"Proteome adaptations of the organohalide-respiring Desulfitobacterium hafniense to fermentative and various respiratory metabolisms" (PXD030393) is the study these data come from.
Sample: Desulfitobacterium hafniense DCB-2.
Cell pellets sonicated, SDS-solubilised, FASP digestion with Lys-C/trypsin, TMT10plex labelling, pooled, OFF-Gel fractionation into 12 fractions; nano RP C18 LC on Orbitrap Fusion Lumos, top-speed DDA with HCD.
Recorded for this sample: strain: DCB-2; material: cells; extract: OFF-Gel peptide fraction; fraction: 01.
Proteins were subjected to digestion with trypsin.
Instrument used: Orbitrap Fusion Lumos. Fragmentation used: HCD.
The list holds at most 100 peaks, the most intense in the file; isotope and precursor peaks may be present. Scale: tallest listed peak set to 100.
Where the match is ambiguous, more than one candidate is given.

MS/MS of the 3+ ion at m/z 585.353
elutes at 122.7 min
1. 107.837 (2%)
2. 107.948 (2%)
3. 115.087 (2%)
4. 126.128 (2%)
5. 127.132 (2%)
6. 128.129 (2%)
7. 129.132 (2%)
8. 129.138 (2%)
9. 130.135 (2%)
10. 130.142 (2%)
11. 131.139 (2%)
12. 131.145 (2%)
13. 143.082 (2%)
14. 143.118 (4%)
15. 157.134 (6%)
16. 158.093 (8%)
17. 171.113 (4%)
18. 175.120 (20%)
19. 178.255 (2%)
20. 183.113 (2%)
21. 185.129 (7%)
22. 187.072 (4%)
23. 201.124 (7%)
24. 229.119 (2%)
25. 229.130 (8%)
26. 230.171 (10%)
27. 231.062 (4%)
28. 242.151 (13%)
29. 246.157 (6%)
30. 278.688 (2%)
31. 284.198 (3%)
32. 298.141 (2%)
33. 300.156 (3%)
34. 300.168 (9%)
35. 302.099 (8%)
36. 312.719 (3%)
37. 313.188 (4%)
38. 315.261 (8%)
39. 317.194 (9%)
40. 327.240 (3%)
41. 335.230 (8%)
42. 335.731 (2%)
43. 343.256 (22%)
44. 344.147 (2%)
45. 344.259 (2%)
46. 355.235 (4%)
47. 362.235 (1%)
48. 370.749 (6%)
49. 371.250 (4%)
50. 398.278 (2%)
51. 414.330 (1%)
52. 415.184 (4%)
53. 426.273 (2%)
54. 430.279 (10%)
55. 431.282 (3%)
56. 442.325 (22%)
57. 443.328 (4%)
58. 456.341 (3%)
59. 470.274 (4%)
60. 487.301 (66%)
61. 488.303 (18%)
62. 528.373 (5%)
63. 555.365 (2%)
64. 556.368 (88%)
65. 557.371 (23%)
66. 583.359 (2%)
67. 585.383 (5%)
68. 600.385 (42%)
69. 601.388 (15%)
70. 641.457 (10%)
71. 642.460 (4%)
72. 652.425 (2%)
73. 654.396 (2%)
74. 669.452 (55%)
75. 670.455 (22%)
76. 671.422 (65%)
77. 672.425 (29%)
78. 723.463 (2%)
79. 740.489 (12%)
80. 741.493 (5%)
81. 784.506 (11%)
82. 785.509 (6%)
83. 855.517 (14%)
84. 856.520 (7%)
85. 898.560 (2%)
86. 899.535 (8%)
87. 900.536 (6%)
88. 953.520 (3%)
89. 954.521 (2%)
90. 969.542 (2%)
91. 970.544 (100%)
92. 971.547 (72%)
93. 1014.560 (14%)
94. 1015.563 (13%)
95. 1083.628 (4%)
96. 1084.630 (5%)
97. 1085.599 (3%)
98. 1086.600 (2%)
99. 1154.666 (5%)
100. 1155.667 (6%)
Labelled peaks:
115.087	AA-CO internal
126.128	reporter ion
127.132	reporter ion
128.129	reporter ion
129.132	reporter ion
129.138	reporter ion
130.135	reporter ion
130.142	reporter ion
131.139	reporter ion
131.145	reporter ion
143.082	AA internal
143.118	LG-CO internal
157.134	LA-CO internal
158.093	y1-NH3
171.113	LG internal
175.120	y1
185.129	LA internal
187.072	AD internal
201.124	DI-CO internal
229.119	DI internal
229.130	y2-NH3
230.171	intact tag
231.062	DD internal
242.151	ALG internal
246.157	y2
284.198	LGL internal
300.156	LAD internal
300.168	y3-NH3
302.099	ADD internal
313.188	GLAA internal
315.261	a1
317.194	y3
343.256	b1
344.147	DDI internal
344.259	b1 13C
355.235	IALG internal
414.330	a2
415.184	LADD internal
430.279	y4
431.282	y4 13C
442.325	b2
443.328	b2 13C
470.274	y5-NH3
487.301	y5
488.303	y5 13C
528.373	a3
556.368	b3
557.371	b3 13C
583.359	y6-NH3
600.385	y6
601.388	y6 13C
641.457	a4
642.460	a4 13C
652.425	b4-NH3
654.396	y7-NH3
669.452	b4
670.455	b4 13C
671.422	y7
672.425	y7 13C
723.463	b5-NH3
740.489	b5
741.493	b5 13C
784.506	y8
785.509	y8 13C
855.517	b6
856.520	b6 13C
899.535	y9
900.536	y9 13C
953.520	b7-NH3
954.521	b7-NH3 13C
970.544	b7
971.547	b7 13C
1014.560	y10
1015.563	y10 13C
1083.628	b8
1084.630	b8 13C
1085.599	y11
1086.600	y11 13C
1154.666	b9
1155.667	b9 13C
First choice: [+229.1629]-IVNLADDIALGLAAR
Conf.: 99%
Runners-up: nothing close
Modifications: a TMT 6/10/11-plex tag on the N-terminus; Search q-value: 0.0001; Taxon: Desulfitobacterium hafniense; Precursor neutral mass: 1753.037 Da